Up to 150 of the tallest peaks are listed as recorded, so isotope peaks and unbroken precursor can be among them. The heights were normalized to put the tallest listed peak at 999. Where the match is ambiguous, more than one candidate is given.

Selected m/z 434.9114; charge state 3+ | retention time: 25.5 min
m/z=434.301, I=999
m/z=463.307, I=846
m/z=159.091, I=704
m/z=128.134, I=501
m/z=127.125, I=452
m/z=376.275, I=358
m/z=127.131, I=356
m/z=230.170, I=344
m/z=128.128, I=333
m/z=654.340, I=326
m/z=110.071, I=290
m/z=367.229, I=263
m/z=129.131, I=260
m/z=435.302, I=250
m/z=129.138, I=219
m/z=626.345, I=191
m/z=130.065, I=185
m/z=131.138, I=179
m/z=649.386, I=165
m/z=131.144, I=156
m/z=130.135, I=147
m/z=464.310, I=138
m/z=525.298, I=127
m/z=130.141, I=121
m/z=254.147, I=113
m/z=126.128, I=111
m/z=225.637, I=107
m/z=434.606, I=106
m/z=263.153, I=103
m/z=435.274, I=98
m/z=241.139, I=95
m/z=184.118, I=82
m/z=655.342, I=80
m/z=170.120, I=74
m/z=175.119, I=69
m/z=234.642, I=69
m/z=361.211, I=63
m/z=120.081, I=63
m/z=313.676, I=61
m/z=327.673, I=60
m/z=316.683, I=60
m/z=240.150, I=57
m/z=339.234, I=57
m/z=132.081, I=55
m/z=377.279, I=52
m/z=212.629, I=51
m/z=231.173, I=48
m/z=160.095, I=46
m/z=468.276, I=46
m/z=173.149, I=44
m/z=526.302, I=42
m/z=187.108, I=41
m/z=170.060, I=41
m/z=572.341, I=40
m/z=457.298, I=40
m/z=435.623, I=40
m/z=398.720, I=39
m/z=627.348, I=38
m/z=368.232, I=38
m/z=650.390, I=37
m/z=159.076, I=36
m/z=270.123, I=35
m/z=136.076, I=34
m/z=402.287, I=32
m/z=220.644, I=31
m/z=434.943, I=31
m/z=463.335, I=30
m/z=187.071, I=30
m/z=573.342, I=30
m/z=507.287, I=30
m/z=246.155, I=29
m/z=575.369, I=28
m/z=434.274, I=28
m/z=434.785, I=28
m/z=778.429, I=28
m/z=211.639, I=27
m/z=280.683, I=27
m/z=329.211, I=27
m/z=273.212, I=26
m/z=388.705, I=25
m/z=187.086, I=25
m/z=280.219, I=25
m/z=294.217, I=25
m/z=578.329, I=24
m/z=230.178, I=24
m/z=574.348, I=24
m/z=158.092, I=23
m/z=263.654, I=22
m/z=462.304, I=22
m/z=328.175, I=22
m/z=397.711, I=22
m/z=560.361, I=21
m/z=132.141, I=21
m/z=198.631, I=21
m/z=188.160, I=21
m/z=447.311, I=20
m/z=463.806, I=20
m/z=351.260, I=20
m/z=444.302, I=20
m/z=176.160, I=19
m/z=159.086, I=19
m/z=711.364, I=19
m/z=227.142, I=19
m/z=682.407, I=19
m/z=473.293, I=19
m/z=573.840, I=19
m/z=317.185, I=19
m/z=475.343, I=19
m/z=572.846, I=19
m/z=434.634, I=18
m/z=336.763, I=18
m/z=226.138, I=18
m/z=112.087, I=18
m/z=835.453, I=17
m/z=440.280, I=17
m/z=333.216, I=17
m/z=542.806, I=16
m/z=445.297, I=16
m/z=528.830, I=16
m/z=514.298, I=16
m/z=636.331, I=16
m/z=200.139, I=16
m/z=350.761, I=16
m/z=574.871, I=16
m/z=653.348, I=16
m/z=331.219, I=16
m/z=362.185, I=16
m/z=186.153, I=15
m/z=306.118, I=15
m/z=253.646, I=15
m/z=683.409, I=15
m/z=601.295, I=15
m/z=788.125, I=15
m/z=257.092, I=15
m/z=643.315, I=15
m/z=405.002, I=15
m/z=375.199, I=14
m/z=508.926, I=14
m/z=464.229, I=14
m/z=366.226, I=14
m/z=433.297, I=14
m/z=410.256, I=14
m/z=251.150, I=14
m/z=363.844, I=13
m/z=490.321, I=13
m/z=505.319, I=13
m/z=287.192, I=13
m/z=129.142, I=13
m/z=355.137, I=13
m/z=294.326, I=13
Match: [TMT6plex]-HTGEWSK[TMT6plex]
Certainty: 99%
Molecular formula: C53[13C]8H93N13[15N]2O16; Explained intensity: 65%; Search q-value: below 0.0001; Observed mass: 1301.712 Da; Order not shown by the fragments: none
Annotation: 463.307 y2, 159.091 imm W, 128.134 reporter ion, 127.125 reporter ion, 376.275 y1, 127.131 reporter ion, 230.170 whole tag, 128.128 reporter ion, 654.340 b4, 110.071 imm H, 367.229 b1, 129.131 reporter ion, 129.138 reporter ion, 626.345 a4, 131.138 reporter ion, 649.386 y3, 131.144 reporter ion, 130.135 reporter ion, 525.298 b3, 130.141 reporter ion, 254.147 b3-H2O++, 126.128 reporter ion, 225.637 b2-H2O++, 263.153 b3++, 184.118 b1++, 655.342 b4 isotope, 234.642 b2++, 327.673 b4++, 316.683 y3-NH3++, 339.234 a1, 377.279 y1 isotope, 231.173 whole tag isotope, 160.095 imm W isotope, 468.276 b2, 526.302 b3 isotope, 627.348 a4 isotope, 368.232 b1 isotope, 650.390 y3 isotope, 159.076 int. TG, 187.071 int. GE, 507.287 b3-H2O, 778.429 y4, 263.654 b3++ isotope, 328.175 b4++ isotope, 132.141 reporter ion isotope, 317.185 y3-NH3++ isotope, 226.138 b2-H2O++ isotope, 835.453 y5, 440.280 a2, 445.297 y2-H2O, 636.331 b4-H2O, 464.229 b6++, 129.142 reporter ion

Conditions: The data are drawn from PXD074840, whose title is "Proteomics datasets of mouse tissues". Sampled organism(s): Mus musculus. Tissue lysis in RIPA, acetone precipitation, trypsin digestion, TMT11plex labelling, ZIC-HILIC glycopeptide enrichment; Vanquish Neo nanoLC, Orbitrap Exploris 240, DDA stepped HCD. Recorded for this sample: strain: C57BL/6N; sex: male and female mixed in TMT set. Protease: trypsin. How were the spectra acquired? On Orbitrap Exploris 240, using HCD.